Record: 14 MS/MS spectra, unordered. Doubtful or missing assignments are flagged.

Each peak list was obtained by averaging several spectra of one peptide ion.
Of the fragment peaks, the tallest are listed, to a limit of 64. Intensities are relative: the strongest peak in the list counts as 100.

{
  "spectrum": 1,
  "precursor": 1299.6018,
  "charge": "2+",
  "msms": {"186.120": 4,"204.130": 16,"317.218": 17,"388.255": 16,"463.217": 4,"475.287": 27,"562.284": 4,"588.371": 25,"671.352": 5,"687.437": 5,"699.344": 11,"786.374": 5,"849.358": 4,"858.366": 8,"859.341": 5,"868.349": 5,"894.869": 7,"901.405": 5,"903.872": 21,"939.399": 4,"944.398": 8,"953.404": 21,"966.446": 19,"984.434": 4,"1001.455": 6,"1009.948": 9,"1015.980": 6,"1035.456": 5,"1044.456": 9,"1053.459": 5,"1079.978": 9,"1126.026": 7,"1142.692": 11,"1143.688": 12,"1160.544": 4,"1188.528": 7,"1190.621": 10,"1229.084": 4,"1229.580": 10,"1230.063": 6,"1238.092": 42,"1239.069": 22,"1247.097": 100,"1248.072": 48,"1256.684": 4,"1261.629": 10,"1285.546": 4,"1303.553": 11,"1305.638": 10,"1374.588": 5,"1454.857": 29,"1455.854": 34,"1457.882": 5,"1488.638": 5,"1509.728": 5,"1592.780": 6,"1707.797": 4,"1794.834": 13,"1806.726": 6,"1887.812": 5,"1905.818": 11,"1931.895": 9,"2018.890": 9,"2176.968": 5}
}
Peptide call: EIGYVHSDM(cam)GFDANS(cam)CAVLSAIGK
P(correct): 0.98
Modifications: carbamidomethylation on M9 and carbamidomethylation on S15
Formula: C111H172N30O38S2
Matched intensity: 26%
Protein's organism: Escherichia coli
Fragment assignments: y(2)-H2O at 186.12, y(2) at 204.13, y(3) at 317.22, y(4) at 388.26, b(4) at 463.22, y(5) at 475.29, b(5) at 562.28, y(6) at 588.37, a(6) at 671.35, y(7) at 687.44, b(6) at 699.34, b(7) at 786.37, b(8) at 901.41, y(19)-H2O++ at 1009.95, b(19)-H2O++ at 1053.46, y(12) at 1190.62, y(13) at 1305.64, y(15) at 1509.73, y(17)-H2O at 1794.83, y(19)-H2O at 2018.89

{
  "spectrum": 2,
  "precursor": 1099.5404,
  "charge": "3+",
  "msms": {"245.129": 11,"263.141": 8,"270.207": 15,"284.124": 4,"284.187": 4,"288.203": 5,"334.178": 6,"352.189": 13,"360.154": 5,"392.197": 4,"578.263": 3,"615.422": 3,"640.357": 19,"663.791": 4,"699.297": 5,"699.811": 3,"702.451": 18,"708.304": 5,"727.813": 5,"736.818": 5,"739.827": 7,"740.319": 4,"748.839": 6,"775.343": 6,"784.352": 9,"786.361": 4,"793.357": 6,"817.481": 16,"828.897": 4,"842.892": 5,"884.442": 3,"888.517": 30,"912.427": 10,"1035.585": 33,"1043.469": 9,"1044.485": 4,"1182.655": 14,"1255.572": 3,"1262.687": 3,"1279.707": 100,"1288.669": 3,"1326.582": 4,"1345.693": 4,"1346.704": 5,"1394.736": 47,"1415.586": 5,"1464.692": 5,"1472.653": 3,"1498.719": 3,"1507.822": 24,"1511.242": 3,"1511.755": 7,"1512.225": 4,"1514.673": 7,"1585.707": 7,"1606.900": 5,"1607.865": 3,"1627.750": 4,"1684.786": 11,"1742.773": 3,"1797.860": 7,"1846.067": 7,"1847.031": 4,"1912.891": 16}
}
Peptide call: (cm)-GINESDMVLMPDASTAVIDPFFADSTLIIR
P(correct): 0.90
Modifications: carboxymethylation on the N-terminus
Formula: C145H230N34O49S2
Matched intensity: 56%
Protein's organism: Escherichia coli
Fragment assignments: int LM at 245.13, int PDA at 284.12, y(2) at 288.20, int DPF at 360.15, int PFF at 392.20, int PFFAD at 578.26, y(5) at 615.42, y(11)++ at 640.36, y(6) at 702.45, y(7) at 817.48, y(8) at 888.52, y(9) at 1035.59, y(10) at 1182.66, y(11)-NH3 at 1262.69, y(11) at 1279.71, y(12) at 1394.74, y(13) at 1507.82, y(14) at 1606.90

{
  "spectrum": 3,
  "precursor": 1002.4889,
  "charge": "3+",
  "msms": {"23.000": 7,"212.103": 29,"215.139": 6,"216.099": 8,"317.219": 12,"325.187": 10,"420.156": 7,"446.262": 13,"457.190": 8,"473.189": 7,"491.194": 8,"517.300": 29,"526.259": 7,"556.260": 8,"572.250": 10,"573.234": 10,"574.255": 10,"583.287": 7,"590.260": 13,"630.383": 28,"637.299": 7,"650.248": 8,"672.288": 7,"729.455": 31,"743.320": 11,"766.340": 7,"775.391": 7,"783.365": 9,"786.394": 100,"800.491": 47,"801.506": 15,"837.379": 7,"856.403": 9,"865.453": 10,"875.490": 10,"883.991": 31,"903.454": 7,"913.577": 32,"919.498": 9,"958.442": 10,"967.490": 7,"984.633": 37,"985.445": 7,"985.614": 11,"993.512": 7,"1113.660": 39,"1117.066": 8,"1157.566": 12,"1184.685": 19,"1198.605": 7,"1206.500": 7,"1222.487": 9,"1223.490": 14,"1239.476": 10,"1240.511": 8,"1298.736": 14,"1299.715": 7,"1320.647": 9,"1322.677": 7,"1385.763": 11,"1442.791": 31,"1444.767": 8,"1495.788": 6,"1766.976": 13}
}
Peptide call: GM(ox)NTAVGDEGGYAPNLGSNAEALAVIAEAVK
P(correct): 0.65
Also possible: M(ox)NT(cam)AVGDEGGYAPNLGSNAEALAVIAEAVK (prob. 0.25)
Another sequence also explains some of the peaks.
Fragment assignments, assuming the first: int PN at 212.10, int NT at 216.10, y(3) at 317.22, int PNL at 325.19, b(4) at 420.16, y(4) at 446.26, b(5)-H2O at 473.19, b(5) at 491.19, y(5) at 517.30, b(6)-CH4SO at 526.26, b(6)-H2O at 572.25, b(6)-NH3 at 573.23, b(7)-CH4SO at 583.29, b(6) at 590.26, y(6) at 630.38, y(7) at 729.46, y(8) at 800.49, y(8) isotope at 801.51, y(18)++ at 883.99, y(9) at 913.58, y(19)++ at 919.50, y(11) at 1113.66, y(12) at 1184.69, b(13)-NH3 at 1222.49, y(13) at 1298.74, y(14) at 1385.76, y(15) at 1442.79, y(18) at 1766.98

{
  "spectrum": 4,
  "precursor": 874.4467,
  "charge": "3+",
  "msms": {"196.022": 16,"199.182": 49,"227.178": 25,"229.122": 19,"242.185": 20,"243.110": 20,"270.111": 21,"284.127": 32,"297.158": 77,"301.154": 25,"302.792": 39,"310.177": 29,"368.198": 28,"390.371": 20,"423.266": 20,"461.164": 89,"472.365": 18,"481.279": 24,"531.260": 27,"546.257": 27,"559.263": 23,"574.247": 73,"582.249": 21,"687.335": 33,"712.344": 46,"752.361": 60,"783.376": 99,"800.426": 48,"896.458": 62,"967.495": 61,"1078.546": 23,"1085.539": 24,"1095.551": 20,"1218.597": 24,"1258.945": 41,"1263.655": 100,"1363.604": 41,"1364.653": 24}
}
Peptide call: (bio)-LLPHIPADQFPAQALAC(cam)ELYK
P(correct): 0.90
Modifications: biotinylation on the N-terminus and carbamidomethylation on C17
Formula: C121H185N29O32S2
Matched intensity: 43%
Protein's organism: Escherichia coli
Fragment assignments: int PAD at 284.13, int PAQ at 297.16, y(2) at 310.18, int PAQA at 368.20, y(3) at 423.27, int PAQAL at 481.28, y(5) at 712.34, y(6) at 783.38, y(7) at 896.46, y(8) at 967.50, y(9)-NH3 at 1078.55, y(9) at 1095.55, y(11) at 1263.66

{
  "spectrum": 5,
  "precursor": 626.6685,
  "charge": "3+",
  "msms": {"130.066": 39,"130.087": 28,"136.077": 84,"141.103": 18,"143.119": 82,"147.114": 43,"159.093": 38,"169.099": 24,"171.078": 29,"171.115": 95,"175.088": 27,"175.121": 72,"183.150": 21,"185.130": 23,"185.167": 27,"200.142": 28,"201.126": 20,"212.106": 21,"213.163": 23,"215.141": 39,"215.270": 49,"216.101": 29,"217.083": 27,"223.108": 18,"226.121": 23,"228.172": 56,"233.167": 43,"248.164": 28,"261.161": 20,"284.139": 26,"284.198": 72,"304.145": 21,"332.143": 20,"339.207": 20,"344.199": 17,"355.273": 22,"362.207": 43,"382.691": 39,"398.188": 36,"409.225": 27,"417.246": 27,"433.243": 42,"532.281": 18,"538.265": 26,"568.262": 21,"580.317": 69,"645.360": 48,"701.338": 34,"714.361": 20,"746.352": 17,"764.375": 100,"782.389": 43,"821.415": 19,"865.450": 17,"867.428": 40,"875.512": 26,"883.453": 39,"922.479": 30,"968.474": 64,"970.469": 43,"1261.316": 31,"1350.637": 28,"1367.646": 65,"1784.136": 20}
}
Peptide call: LGIVKPWNS(ox)TWFANTK
P(correct): 0.99
Modifications: oxidation on S9
Formula: C89H132N22O23
Matched intensity: 34%
Protein's organism: Escherichia coli
Fragment assignments: y(1)-NH3 at 130.09, a(2) at 143.12, y(1) at 147.11, W immonium at 159.09, b(2) at 171.12, y(2) at 248.16, b(3) at 284.20, y(3)-H2O at 344.20, y(3) at 362.21, int PWN at 398.19, y(4) at 433.24, y(13)+++ at 532.28, y(5) at 580.32, y(7) at 867.43, y(8) at 970.47, y(11)-NH3 at 1350.64, y(11) at 1367.65

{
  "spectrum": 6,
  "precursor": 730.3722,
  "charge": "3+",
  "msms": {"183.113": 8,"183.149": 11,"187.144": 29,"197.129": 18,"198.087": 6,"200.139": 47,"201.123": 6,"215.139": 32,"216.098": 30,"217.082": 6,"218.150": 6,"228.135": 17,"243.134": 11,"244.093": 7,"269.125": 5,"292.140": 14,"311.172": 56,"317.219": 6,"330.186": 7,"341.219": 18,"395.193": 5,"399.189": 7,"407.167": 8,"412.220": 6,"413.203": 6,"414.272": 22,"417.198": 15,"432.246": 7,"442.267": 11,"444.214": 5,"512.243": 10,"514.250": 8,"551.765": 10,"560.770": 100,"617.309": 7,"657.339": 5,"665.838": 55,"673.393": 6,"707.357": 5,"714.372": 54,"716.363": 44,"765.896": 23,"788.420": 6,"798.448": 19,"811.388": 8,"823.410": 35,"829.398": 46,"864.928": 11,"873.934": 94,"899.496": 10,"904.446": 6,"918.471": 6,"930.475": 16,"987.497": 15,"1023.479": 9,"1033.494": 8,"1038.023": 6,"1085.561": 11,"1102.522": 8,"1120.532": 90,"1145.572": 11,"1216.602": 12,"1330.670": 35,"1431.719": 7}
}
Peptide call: ITNITDVTPIPHNGC(cm)RPPK(cm)
P(correct): 0.60
Fragment assignments: a(2) at 187.14, b(2)-H2O at 197.13, b(2) at 215.14, b(3)-H2O at 311.17, a(4) at 414.27, b(4) at 442.27, y(7)++ at 444.21, y(5) at 716.36

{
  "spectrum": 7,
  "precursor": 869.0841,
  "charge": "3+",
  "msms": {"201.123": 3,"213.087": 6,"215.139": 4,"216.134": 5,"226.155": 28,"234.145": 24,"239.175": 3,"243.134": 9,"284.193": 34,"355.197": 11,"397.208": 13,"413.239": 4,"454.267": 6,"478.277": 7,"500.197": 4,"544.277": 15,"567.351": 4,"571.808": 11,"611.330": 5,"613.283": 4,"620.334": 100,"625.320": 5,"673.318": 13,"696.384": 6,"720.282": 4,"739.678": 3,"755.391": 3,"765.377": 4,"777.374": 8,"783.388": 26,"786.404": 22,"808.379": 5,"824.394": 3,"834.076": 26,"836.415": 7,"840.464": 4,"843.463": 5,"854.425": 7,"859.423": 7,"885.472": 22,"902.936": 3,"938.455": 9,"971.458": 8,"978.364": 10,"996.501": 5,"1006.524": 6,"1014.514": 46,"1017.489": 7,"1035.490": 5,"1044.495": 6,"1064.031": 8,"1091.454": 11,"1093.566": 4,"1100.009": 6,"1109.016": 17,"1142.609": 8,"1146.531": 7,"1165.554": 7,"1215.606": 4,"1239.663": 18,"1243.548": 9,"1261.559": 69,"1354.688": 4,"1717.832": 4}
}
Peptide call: GLIEEM(cam)ASAYEDPKEVIEFYSK
P(correct): 0.85
Also possible: GLIEE(cam)MASAYEDPKEVIEFYSK (prob. 0.10)
The peaks do not settle the modification site.
Modifications: carbamidomethylation on M6
Formula: C117H177N25O40S
Matched intensity: 54%
Protein's organism: Escherichia coli
Fragment assignments, assuming the first: int DP at 213.09, int IE-CO at 215.14, y(2)-H2O at 216.13, int PK at 226.16, y(2) at 234.15, int IE at 243.13, int PKE at 355.20, y(3) at 397.21, b(4) at 413.24, int PKEV at 454.27, y(4) at 544.28, int PKEVI at 567.35, y(9)++ at 571.81, y(10)-H2O++ at 611.33, y(10)++ at 620.33, y(5) at 673.32, int PKEVIE at 696.38, y(6) at 786.40, y(14)++ at 859.42, y(7) at 885.47, y(15)++ at 902.94, y(16)++ at 938.46, y(8)-H2O at 996.50, y(8) at 1014.51, y(9) at 1142.61, y(10) at 1239.66, y(11) at 1354.69, y(14) at 1717.83

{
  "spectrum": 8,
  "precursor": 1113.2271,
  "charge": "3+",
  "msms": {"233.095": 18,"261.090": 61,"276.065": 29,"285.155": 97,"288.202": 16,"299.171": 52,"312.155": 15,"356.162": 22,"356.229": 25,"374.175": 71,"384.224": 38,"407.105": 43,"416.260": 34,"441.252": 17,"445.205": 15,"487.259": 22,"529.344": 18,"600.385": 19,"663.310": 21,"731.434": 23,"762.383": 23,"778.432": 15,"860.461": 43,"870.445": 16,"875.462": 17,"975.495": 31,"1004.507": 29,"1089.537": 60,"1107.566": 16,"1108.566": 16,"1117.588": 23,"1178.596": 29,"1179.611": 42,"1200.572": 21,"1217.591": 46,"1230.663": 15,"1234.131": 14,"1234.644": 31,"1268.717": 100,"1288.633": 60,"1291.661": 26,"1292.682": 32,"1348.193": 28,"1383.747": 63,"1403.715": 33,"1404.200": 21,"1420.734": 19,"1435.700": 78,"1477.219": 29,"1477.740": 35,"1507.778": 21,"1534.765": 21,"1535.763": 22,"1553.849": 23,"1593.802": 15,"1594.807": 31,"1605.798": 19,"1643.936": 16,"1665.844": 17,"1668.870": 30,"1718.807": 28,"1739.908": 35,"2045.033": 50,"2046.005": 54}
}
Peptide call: (cm)-LNVMQNLLTAHPDVQAVFAQNDEMALGALR
P(correct): 0.99
Modifications: carboxymethylation on the N-terminus
Formula: C144H233N41O46S2
Matched intensity: 40%
Protein's organism: Escherichia coli
Fragment assignments: y(2) at 288.20, int VQA at 299.17, int PDV at 312.16, y(4) at 416.26, int EMAL at 445.21, y(5) at 529.34, y(6) at 600.39, y(7) at 731.43, y(8) at 860.46, y(9) at 975.50, y(10) at 1089.54, parent-NH3+++ at 1107.57, y(11)-NH3 at 1200.57, y(11) at 1217.59, y(23)++ at 1234.13, y(23)++ isotope at 1234.64, y(12) at 1288.63, y(13) at 1435.70, y(27)++ at 1477.22, y(27)++ isotope at 1477.74, y(14) at 1534.77, y(14) isotope at 1535.76, y(15) at 1605.80, y(19) at 2045.03, y(19) isotope at 2046.01

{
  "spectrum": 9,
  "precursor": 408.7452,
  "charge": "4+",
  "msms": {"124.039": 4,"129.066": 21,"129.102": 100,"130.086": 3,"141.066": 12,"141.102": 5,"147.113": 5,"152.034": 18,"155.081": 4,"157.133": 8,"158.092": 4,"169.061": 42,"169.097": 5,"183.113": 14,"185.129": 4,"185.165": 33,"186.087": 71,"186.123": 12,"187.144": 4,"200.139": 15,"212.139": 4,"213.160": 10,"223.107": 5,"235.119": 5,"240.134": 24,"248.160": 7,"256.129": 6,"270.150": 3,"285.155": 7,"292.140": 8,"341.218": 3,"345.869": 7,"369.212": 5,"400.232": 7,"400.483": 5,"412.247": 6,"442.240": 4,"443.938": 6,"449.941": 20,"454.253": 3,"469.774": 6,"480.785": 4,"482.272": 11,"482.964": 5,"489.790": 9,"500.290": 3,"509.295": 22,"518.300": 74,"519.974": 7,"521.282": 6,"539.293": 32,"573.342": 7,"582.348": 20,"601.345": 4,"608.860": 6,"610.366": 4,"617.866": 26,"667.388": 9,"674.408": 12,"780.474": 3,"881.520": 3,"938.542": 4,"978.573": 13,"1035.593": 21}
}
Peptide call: GQVLAKPGTIKPH(cam)TK
P(correct): 0.99
Modifications: carbamidomethylation on H13
Formula: C73H126N22O20
Matched intensity: 75%
Fragment assignments: y(1)-H2O at 129.10, y(1)-NH3 at 130.09, y(1) at 147.11, int PG at 155.08, int LA-CO at 157.13, a(2) at 158.09, b(2)-NH3 at 169.06, int LA at 185.13, int VL-CO at 185.17, b(2) at 186.09, int AK at 200.14, int VL at 213.16, y(2) at 248.16, int PGT at 256.13, y(4)++ at 270.15, b(3) at 285.16, int PH(cam) at 292.14, int QVL at 341.22, y(9)+++ at 345.87, int PGTI at 369.21, y(11)+++ at 412.25, y(3) at 442.24, y(12)+++ at 449.94, y(8)++ at 469.77, y(13)+++ at 482.96, y(9)-H2O++ at 509.30, y(9)++ at 518.30, y(4)-H2O at 521.28, y(4) at 539.29, y(10)-H2O++ at 573.34, y(10)++ at 582.35, y(11)-H2O++ at 608.86, y(11)++ at 617.87, y(5) at 667.39, y(12)++ at 674.41, y(6) at 780.47, y(7) at 881.52, y(8) at 938.54, y(9) at 1035.59

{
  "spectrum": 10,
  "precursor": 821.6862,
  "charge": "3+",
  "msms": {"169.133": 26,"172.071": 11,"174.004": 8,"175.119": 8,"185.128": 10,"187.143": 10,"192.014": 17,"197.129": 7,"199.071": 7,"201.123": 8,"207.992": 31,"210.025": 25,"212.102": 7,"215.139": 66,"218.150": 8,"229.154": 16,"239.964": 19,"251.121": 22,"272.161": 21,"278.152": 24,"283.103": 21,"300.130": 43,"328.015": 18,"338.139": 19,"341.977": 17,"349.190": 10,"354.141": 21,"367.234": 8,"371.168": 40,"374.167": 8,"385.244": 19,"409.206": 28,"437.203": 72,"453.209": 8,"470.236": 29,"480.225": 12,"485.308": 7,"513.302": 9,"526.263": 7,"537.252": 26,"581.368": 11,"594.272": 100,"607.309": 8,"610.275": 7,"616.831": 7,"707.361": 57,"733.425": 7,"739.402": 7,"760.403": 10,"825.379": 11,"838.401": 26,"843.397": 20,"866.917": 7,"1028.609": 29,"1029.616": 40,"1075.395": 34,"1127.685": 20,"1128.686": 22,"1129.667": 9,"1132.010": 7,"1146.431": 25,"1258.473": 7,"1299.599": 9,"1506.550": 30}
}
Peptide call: NGQAVGTNTIGSSEAC(cys)M(ox)LGGMAMK
P(correct): 0.90
Modifications: cysteinylation on C16 and oxidation on M17
Formula: C95H163N29O37S5
Matched intensity: 37%
Fragment assignments: b(2) at 172.07, int TIG at 272.16, y(2) at 278.15, b(3)-NH3 at 283.10, b(3) at 300.13, y(3) at 349.19, b(4)-NH3 at 354.14, b(4) at 371.17, int GTNT at 374.17, b(5)-NH3 at 453.21, b(5) at 470.24, y(4) at 480.23, y(5) at 537.25, y(6) at 594.27, y(7) at 707.36, b(9)-H2O at 825.38, b(9) at 843.40, y(11)-H2O at 1258.47

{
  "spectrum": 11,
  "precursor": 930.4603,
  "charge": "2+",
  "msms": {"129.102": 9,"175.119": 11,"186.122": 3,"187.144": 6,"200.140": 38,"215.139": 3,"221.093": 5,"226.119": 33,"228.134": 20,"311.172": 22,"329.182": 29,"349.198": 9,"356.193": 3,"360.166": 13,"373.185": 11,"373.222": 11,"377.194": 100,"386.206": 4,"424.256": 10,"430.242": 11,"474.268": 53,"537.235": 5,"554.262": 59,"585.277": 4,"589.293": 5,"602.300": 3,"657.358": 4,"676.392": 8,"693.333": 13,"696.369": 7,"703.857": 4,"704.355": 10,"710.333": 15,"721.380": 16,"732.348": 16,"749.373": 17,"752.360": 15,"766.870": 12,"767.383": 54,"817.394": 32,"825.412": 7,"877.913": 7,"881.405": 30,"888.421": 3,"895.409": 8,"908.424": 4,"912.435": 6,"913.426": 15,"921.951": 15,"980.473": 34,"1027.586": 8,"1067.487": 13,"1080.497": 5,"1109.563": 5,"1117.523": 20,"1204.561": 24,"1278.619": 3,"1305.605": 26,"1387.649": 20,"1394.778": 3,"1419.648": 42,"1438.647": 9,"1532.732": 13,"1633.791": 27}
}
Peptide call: (prop)-GITINTSHVEYDTPTR
P(correct): 0.99
Modifications: propionylation on the N-terminus
Formula: C80H126N22O29
Matched intensity: 42%
Fragment assignments: y(1) at 175.12, int TIN-H2O at 311.17, int TIN at 329.18, y(3)-NH3 at 356.19, y(3) at 373.22, y(4) at 474.27, y(5) at 589.29, y(12)++ at 710.33, y(6) at 752.36, y(13)++ at 766.87, y(14)++ at 817.39, y(7) at 881.41, parent-NH3++ at 921.95, y(8) at 980.47, y(9) at 1117.52, y(10) at 1204.56, y(11) at 1305.61, y(12) at 1419.65, y(13) at 1532.73, y(14) at 1633.79

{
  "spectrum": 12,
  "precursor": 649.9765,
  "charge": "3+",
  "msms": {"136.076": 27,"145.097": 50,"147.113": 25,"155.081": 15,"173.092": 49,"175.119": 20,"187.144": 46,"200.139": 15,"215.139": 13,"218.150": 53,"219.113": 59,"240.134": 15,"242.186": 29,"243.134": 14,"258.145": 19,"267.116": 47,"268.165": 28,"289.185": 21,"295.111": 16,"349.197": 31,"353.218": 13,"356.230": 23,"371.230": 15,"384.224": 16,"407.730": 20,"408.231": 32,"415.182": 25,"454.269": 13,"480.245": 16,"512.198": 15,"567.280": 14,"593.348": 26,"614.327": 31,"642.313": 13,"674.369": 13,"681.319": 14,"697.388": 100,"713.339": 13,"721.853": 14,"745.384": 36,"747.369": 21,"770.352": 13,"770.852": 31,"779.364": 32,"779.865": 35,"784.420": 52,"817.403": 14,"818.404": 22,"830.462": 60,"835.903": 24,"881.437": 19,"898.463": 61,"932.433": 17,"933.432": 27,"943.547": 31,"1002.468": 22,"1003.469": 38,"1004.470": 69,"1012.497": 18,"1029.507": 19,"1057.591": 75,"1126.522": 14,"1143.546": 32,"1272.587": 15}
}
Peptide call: ATIDGLENMNS(cam)PEMVAAK
P(correct): 0.90
Modifications: carbamidomethylation on S11
Formula: C80H134N22O30S2
Matched intensity: 15%
Protein's organism: Escherichia coli
Fragment assignments: y(3)++ at 145.10, y(1) at 147.11, b(2)-H2O at 155.08, b(2) at 173.09, y(2)-H2O at 200.14, y(2) at 218.15, b(3)-H2O at 268.17, y(3) at 289.19, y(4)-NH3 at 371.23

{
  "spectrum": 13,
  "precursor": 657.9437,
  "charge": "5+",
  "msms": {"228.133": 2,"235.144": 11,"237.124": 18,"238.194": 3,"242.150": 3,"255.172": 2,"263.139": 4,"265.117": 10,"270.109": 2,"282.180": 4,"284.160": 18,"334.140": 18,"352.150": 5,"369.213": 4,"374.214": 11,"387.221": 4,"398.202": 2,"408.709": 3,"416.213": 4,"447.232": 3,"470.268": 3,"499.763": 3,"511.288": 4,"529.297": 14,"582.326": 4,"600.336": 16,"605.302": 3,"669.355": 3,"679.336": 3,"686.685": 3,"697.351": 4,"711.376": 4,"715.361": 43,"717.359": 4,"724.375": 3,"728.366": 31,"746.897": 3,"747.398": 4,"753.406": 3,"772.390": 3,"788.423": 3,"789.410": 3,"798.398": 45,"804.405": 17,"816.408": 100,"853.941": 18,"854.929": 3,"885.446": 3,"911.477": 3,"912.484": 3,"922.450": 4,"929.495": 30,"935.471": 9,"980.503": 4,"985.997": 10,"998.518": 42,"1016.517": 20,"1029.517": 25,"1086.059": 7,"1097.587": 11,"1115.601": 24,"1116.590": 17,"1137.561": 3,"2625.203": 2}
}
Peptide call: KGETLADTISVISTYVDAIVMRH(cam)PQEGAAR
P(correct): 0.95
Modifications: carbamidomethylation on H23
Formula: C141H233N41O47S
Matched intensity: 89%
Protein's organism: Escherichia coli
Fragment assignments: int YV-CO at 235.14, int TY-CO at 237.12, int YV at 263.14, int TY at 265.12, int STY-H2O at 334.14, int STY at 352.15, y(4) at 374.21, int VMR at 387.22, b(4)-H2O at 398.20, b(8)++ at 408.71, b(4) at 416.21, b(10)-H2O++ at 499.76, b(5)-H2O at 511.29, b(5) at 529.30, b(6)-H2O at 582.33, b(6) at 600.34, y(10)++ at 605.30, y(18)+++ at 686.69, b(7)-H2O at 697.35, y(12)++ at 711.38, b(7) at 715.36, y(19)+++ at 724.38, y(7) at 728.37, y(13)++ at 746.90, y(13)++ isotope at 747.40, a(8) at 788.42, b(8)-H2O at 798.40, y(14)++ at 804.41, b(8) at 816.41, y(15)++ at 853.94, b(9)-H2O at 911.48, y(8) at 922.45, b(9) at 929.50, y(16)++ at 935.47, b(19)-H2O++ at 980.50, y(17)++ at 986.00, b(10)-H2O at 998.52, b(10) at 1016.52, y(18)++ at 1029.52, y(19)++ at 1086.06, b(11)-H2O at 1097.59, b(11) at 1115.60, b(11) isotope at 1116.59

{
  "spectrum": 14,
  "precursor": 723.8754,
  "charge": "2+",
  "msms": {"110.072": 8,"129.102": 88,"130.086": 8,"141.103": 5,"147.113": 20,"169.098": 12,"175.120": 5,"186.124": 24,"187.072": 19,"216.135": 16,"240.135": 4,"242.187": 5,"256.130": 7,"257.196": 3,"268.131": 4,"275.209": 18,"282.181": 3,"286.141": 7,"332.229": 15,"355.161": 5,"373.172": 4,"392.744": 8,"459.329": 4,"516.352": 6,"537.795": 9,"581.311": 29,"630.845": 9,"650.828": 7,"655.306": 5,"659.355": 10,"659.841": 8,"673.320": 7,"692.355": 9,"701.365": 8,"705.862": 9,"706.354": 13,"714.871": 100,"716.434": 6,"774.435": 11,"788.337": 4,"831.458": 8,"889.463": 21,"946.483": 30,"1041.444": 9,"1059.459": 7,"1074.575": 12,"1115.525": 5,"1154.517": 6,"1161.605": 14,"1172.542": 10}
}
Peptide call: EGVSK(cam)DDAEALKK
P(correct): 0.50
Also possible: EGVSKD(cam)DAEALKK (prob. 0.30); EGVSKDDAE(cam)ALKK (prob. 0.15)
The peaks do not settle the modification site.
Protein's organism: Escherichia coli
Fragment assignments, assuming the first: y(1)-H2O at 129.10, y(1)-NH3 at 130.09, y(1) at 147.11, b(2) at 187.07, int LK at 242.19, y(2)-H2O at 257.20, b(3)-H2O at 268.13, y(2) at 275.21, b(3) at 286.14, b(4)-H2O at 355.16, b(4) at 373.17, y(4) at 459.33, y(9)++ at 537.80, y(10)++ at 581.31, y(11)++ at 630.85, b(12)++ at 650.83, b(6)-H2O at 655.31, y(12)++ at 659.36, b(6) at 673.32, parent-H2O++ at 714.87, y(7) at 774.44, b(7) at 788.34, y(8) at 889.46, b(10)-H2O at 1041.44, b(10) at 1059.46, y(9) at 1074.58, y(10) at 1161.61, b(11) at 1172.54

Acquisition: The sample analysed here came from Escherichia coli. Precursors were fragmented using HCD.